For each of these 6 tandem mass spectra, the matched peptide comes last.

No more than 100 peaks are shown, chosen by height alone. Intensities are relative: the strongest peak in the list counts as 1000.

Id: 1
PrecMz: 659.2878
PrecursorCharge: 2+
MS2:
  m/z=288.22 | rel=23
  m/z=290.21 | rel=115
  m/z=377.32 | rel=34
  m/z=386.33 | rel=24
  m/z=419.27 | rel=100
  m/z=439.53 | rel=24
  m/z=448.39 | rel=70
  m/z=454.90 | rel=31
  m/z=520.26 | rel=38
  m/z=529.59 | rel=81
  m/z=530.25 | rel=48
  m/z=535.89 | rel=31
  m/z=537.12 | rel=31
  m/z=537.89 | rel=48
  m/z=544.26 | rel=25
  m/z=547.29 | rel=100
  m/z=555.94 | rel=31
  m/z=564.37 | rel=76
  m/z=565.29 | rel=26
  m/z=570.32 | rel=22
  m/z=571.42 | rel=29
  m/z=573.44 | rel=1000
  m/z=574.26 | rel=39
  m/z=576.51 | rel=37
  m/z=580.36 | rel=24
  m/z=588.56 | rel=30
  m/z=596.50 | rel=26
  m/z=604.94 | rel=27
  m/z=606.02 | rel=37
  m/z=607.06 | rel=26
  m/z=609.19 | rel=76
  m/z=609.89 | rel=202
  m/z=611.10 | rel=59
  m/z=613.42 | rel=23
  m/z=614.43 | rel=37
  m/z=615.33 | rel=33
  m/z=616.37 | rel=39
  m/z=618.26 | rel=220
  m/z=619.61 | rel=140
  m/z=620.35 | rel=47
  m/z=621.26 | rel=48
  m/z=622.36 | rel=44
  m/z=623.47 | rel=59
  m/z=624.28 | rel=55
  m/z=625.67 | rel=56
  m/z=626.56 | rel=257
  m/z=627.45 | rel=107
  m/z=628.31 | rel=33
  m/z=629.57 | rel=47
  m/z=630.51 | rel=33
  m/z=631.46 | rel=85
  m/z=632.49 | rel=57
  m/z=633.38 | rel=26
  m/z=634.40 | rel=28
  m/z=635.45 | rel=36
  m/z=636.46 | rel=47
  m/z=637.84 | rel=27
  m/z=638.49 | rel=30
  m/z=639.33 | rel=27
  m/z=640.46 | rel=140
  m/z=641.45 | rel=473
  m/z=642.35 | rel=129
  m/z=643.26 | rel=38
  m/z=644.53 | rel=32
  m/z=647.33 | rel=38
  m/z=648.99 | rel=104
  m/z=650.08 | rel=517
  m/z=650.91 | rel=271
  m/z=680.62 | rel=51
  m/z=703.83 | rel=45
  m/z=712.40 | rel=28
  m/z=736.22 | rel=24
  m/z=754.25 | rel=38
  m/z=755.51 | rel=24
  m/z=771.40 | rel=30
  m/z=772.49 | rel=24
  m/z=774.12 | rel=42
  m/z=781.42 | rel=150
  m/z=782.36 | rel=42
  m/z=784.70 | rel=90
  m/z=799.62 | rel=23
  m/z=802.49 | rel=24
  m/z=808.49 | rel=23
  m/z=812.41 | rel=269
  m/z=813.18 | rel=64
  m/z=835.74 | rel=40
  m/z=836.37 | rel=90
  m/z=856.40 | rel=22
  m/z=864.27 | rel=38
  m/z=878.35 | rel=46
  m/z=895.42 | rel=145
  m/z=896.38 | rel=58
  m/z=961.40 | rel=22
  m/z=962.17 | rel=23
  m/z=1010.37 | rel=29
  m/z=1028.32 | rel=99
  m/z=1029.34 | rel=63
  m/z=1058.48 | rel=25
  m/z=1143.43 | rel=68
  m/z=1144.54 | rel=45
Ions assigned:
ion	m/z
y2 +DR	290.21
y3 +E	419.27
y4 +K	547.29
y5 +A	618.26
y6 +Y	781.42
y7 +N	895.42
y8 +Y	1058.48
y9^2 +S	573.44
b5	537.12
b7 +YA	771.40
b9 +KE	1028.32
b10 +D	1143.43
b5-NH3	520.26
b7-NH3	754.25
b9-H2O	1010.37
precursor-H2O^2	650.08
y6+i	782.36
y7+i	896.38
b9+i	1029.34
b10+i	1144.54
Assignment: GDSYNYAKEDR (confidence 0.99)
Modifications: none
Matched intensity: 37%
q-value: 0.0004
Measured neutral mass: 1316.561 Da

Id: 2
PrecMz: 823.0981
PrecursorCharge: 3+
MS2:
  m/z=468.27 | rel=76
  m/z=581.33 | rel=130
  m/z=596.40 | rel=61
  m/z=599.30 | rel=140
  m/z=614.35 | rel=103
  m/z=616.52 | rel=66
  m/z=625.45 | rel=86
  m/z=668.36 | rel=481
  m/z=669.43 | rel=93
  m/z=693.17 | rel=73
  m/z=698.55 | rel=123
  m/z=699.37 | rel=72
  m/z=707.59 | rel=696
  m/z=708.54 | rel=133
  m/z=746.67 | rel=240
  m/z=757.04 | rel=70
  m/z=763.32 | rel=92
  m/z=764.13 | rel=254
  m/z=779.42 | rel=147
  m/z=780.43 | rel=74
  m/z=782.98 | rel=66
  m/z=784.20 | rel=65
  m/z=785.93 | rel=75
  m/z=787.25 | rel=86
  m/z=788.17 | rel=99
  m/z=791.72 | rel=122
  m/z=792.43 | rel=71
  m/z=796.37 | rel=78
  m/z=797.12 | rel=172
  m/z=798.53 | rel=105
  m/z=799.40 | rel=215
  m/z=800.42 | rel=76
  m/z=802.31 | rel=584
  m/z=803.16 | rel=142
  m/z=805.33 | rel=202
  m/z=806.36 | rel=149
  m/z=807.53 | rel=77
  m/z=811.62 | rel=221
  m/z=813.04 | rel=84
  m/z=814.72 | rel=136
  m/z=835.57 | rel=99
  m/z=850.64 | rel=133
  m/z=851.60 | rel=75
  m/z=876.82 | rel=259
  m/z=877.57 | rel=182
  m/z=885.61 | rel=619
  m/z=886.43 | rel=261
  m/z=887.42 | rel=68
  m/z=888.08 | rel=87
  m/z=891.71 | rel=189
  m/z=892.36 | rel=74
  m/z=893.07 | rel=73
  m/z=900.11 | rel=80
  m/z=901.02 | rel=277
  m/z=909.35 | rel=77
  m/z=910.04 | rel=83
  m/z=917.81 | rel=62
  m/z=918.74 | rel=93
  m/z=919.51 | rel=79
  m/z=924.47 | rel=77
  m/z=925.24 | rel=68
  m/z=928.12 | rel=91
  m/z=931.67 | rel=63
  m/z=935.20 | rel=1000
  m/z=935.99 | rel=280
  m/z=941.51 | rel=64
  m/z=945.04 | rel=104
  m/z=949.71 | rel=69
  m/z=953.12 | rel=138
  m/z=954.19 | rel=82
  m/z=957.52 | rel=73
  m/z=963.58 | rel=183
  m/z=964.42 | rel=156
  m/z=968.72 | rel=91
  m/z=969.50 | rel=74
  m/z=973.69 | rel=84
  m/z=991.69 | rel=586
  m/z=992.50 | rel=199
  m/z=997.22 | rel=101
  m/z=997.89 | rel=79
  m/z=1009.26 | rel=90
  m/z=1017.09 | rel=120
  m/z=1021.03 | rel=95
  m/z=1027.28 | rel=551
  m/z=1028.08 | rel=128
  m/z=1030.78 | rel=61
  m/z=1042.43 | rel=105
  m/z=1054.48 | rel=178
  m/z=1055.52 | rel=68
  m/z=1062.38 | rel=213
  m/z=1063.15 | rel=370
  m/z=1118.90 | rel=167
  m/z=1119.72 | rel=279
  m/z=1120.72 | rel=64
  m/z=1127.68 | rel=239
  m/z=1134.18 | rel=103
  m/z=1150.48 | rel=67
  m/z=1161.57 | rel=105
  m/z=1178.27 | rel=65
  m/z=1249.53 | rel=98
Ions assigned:
ion	m/z
y13^2	707.59
y14^2 +L	764.13
y16^2 +QD	885.61
y17^2 +V	935.20
y18^2 +L	991.69
y19^2 +A	1027.28
b6	599.30
b9 +VQD	941.51
b10 +L	1054.48
b5-H2O	468.27
b6-H2O	581.33
b9-NH3	924.47
b7 or y13-H2O^2	698.55
b10+i	1055.52
Assignment: TELAALVQDLPAQFHQISEAASK (confidence 0.90)
Modifications: none
Matched intensity: 29%
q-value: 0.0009
Measured neutral mass: 2466.272 Da

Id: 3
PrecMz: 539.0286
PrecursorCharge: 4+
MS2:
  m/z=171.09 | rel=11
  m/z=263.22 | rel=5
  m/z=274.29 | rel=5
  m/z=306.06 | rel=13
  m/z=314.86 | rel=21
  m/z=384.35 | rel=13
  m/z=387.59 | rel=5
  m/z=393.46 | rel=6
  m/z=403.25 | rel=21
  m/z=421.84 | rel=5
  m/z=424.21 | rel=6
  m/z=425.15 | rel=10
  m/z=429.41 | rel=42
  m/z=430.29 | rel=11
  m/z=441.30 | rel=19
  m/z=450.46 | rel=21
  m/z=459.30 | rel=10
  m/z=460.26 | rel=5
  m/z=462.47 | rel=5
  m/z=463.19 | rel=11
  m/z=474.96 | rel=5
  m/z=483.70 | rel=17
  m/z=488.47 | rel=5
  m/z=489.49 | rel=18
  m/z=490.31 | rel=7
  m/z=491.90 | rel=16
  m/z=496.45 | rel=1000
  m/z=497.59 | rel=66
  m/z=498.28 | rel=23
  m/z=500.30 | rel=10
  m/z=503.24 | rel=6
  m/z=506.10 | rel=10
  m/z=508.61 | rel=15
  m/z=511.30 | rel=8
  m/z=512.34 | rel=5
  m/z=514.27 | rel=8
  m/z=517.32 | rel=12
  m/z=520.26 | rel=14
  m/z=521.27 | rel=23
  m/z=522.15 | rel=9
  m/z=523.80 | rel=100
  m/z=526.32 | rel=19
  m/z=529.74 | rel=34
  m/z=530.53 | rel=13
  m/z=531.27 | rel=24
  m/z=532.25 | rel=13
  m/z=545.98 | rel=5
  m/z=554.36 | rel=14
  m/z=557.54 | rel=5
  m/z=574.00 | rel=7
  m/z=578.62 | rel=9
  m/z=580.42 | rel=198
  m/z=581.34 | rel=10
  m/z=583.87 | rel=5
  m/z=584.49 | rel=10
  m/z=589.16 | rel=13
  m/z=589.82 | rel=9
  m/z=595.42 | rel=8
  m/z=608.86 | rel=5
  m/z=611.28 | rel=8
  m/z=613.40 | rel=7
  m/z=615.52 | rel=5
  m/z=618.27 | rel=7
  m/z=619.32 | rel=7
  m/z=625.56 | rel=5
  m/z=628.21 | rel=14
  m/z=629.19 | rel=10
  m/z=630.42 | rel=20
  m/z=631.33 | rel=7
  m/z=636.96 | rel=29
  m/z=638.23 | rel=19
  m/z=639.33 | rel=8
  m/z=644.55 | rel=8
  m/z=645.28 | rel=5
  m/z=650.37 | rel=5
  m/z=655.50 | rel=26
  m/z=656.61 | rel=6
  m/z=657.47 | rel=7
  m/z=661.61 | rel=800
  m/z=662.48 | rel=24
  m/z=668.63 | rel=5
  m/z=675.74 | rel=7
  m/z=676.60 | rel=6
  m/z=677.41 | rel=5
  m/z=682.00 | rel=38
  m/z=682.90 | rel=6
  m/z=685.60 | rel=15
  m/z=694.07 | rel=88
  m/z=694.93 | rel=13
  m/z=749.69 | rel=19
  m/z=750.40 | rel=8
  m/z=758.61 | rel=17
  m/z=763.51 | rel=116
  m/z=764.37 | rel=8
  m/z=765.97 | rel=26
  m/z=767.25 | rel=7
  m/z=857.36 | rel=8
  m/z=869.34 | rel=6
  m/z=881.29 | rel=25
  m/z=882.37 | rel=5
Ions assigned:
ion	m/z
y7^2	450.46
y8^2 +F	523.80
y9^2 +L	580.42
y10^2 +I	636.96
y11^2 +N	694.07
b8	881.29
b5-H2O	521.27
b5-H2O+i	522.15
b8+i	882.37
Assignment: NHATDVENILFLRPEQEK (confidence 0.90)
Modifications: none
Matched intensity: 14%
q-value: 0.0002
Measured neutral mass: 2152.085 Da

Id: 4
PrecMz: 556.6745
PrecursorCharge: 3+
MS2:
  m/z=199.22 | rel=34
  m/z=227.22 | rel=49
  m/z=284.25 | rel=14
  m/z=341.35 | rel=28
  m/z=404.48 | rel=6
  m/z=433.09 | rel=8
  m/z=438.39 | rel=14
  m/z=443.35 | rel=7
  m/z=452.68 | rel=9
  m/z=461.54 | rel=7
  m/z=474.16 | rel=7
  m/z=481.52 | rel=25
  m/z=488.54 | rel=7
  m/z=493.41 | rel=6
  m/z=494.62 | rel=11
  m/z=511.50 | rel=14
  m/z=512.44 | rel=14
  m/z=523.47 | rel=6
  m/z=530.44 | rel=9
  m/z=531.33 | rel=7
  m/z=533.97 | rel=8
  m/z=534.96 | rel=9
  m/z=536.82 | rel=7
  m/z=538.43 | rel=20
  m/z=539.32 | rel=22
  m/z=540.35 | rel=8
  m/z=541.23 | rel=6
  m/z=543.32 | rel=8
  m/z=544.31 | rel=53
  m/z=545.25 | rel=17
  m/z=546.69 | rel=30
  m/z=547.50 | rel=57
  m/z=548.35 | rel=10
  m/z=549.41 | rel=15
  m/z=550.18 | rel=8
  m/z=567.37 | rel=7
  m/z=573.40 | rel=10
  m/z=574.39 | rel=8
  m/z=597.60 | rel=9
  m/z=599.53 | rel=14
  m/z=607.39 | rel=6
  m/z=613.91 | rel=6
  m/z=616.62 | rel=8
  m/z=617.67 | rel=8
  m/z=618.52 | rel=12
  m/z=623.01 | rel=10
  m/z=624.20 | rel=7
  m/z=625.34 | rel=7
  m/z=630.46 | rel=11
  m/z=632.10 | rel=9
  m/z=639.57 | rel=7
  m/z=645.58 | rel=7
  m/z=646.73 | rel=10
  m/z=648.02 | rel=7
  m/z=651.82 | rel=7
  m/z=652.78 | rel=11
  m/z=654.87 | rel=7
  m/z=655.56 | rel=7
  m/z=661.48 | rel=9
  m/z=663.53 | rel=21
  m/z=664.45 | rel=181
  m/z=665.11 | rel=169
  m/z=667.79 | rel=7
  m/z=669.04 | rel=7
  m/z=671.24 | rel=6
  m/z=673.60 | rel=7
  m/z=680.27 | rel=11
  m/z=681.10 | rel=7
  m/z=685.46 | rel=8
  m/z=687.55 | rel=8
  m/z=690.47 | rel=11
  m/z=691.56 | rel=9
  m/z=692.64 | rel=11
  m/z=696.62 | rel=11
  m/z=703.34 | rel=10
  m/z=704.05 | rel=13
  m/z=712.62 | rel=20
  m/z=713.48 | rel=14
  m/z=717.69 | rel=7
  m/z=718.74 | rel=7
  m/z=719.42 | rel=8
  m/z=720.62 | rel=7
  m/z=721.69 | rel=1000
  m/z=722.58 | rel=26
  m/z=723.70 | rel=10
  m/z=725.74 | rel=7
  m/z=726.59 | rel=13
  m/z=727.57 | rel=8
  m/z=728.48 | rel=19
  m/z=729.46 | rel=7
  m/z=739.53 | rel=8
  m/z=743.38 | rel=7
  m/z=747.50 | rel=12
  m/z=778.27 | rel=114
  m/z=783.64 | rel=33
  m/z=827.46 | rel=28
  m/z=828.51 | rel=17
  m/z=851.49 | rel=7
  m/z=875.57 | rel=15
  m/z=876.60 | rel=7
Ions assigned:
ion	m/z
y11^2	664.45
y12^2 +N	721.69
y12^3	481.52
b2 +IL	227.22
b3 +N	341.35
y12-H2O^2	712.62
b6-NH3	663.53
a2	199.22
a5	539.32
y13^2 or y6	778.27
Assignment: ILNPELLPYNIIKK (confidence 0.90)
Modifications: none
Matched intensity: 56%
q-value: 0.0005
Taxon: Magallana gigas
Measured neutral mass: 1667.002 Da

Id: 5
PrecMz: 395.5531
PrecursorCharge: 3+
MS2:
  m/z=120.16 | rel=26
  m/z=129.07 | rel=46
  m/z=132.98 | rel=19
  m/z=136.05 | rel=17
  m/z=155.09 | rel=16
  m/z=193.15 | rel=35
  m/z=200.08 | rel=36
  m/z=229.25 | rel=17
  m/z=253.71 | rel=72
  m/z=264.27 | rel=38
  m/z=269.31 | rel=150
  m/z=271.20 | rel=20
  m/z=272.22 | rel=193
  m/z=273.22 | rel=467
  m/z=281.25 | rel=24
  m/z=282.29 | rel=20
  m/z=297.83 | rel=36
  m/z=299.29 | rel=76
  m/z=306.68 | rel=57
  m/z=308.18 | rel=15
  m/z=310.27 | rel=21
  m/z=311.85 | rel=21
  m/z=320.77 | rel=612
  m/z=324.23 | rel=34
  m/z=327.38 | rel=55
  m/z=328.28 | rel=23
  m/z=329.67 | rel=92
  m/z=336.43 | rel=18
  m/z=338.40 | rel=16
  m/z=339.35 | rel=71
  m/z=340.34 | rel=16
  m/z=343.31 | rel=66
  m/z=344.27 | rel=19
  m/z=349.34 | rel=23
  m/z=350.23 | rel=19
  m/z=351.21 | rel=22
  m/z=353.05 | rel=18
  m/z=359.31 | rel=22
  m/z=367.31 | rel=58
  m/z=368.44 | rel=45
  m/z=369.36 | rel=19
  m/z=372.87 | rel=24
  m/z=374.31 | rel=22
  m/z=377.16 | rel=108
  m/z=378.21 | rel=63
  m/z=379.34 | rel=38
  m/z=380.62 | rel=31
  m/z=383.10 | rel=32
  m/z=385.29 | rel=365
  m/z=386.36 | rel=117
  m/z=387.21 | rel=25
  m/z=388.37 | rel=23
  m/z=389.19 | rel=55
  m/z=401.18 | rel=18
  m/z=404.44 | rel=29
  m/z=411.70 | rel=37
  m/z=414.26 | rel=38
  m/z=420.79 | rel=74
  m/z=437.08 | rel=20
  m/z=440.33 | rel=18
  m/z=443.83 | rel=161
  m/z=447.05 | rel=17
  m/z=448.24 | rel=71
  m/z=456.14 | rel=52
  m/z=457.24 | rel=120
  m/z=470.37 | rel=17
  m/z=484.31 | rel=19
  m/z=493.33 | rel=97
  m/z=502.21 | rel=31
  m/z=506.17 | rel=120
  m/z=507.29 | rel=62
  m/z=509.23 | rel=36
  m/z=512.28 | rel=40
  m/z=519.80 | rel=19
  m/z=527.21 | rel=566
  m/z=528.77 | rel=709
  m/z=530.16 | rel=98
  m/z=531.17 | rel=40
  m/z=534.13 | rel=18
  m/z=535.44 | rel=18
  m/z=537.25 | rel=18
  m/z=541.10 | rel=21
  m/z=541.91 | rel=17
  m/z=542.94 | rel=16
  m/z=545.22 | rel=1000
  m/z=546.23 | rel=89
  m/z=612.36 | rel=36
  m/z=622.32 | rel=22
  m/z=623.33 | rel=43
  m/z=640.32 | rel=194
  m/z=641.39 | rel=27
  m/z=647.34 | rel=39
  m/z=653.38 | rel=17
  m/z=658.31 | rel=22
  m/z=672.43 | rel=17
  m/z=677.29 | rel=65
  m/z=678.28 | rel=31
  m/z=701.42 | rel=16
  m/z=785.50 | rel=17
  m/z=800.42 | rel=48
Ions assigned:
ion	m/z
y2 +PR	272.22
y3 +L	385.29
y4 +C[+57.0215]	545.22
y4^2	273.22
y5 +L	658.31
y5^2	329.67
y7^2 +DL	443.83
y8^2 +V	493.33
y9^2 +A	528.77
b2 +GA	129.07
b3 +A	200.08
b4 +V	299.29
b5 +D	414.26
b7 +LL	640.32
b7^2	320.77
b8 +C[+57.0215]	800.42
b9^2 +L	457.24
b10^2 +P	506.17
b6 or y4-H2O	527.21
y4+i	546.23
b7+i	641.39
Assignment: GAAVDLLC[+57.0215]LPR (confidence 0.99)
Modifications: carbamidomethylation on C8
Matched intensity: 64%
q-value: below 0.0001
Measured neutral mass: 1183.637 Da

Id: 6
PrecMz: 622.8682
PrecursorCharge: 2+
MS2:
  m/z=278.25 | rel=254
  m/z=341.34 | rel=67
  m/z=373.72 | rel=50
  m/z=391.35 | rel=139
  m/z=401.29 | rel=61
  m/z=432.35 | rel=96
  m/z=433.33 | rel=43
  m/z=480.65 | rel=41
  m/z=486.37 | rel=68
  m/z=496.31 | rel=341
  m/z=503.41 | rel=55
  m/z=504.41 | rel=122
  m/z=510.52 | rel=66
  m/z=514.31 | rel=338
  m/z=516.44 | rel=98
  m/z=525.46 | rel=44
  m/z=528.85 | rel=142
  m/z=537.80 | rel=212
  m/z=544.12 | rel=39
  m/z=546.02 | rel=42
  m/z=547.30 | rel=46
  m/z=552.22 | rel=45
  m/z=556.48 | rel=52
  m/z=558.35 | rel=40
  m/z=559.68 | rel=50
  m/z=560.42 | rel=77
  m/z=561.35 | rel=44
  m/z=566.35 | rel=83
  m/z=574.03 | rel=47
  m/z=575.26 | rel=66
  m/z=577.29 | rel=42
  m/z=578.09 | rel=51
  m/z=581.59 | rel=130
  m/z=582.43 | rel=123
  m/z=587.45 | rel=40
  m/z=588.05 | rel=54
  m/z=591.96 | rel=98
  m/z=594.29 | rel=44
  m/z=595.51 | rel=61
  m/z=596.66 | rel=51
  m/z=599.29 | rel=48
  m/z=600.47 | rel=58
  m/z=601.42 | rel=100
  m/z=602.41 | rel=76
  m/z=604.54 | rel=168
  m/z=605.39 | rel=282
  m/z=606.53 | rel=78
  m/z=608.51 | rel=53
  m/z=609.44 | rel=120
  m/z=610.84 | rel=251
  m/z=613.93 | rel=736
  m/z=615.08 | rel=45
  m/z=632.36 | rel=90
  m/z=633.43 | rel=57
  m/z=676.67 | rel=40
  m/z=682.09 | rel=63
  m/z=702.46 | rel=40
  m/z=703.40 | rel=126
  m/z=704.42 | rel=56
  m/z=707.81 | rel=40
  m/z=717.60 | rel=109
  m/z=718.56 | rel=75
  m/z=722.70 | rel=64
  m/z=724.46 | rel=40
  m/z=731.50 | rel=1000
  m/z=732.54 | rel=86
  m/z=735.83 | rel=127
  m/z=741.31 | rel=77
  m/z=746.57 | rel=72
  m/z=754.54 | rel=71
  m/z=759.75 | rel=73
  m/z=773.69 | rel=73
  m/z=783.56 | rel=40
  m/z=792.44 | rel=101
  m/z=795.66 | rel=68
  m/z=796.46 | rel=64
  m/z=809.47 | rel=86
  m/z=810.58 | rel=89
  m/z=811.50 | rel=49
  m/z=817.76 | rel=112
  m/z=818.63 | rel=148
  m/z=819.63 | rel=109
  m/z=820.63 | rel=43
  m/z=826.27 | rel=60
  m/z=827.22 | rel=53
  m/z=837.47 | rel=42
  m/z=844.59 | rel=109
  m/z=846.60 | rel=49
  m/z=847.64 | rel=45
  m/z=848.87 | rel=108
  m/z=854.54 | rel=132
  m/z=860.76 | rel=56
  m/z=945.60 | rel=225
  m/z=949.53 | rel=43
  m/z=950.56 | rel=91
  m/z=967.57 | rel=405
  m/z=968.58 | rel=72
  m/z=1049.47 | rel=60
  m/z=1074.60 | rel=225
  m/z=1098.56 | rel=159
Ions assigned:
ion	m/z
y2 +MK	278.25
y3 +L	391.35
y4 +I	504.41
y6 +LN	731.50
y7 +L	844.59
y8 +T	945.60
y9 +E	1074.60
y9^2	537.80
b4	401.29
b5 +L	514.31
b8 +LNI	854.54
b9 +L	967.57
b10 +M	1098.56
y5-NH3	601.42
b5-H2O	496.31
b6-H2O	609.44
b7-NH3	724.46
b8-NH3	837.47
b9-H2O	949.53
b9-NH3	950.56
precursor-H2O^2	613.93
y6+i	732.54
b9+i	968.58
Assignment: AVETLLNILMK (confidence 0.99)
Modifications: none
Matched intensity: 47%
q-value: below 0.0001
Taxon: Magallana gigas
Measured neutral mass: 1243.722 Da

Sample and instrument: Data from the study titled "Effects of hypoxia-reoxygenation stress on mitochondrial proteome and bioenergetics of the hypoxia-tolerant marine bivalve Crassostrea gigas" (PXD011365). This one is from Magallana gigas. The proteins underwent trypsin digestion. MS2 resolution: low (0.5 m/z tolerance).